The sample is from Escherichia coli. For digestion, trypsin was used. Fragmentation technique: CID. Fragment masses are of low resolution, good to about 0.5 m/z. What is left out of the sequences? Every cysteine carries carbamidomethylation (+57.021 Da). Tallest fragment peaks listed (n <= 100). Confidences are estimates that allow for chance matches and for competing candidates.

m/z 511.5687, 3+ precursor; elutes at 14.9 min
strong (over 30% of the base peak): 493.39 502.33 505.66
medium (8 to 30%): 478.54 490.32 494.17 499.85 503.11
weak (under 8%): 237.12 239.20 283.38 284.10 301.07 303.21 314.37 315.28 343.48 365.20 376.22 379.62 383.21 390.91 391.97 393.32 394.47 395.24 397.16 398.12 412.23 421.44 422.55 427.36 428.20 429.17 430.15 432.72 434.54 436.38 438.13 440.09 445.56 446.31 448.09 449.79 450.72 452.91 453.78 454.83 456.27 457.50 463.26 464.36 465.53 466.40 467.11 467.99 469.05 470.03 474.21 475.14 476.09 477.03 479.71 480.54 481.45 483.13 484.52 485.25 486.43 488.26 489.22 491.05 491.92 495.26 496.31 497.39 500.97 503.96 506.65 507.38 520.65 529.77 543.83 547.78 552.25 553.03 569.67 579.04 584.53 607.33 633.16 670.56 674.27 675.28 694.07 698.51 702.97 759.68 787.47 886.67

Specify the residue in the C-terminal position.
Lysine, K.

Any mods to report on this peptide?
Yes, record oxidation on M6.

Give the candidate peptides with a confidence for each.
1) HTHHDM[Oxidation]DVDKPGK [95%]

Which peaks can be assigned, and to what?
m/z 505.66: p-H2O^3

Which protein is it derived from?
Molybdopterin-guanine dinucleotide biosynthesis adapter protein (mobB, P32125), residues 43 to 55.

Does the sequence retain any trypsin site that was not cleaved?
No, none.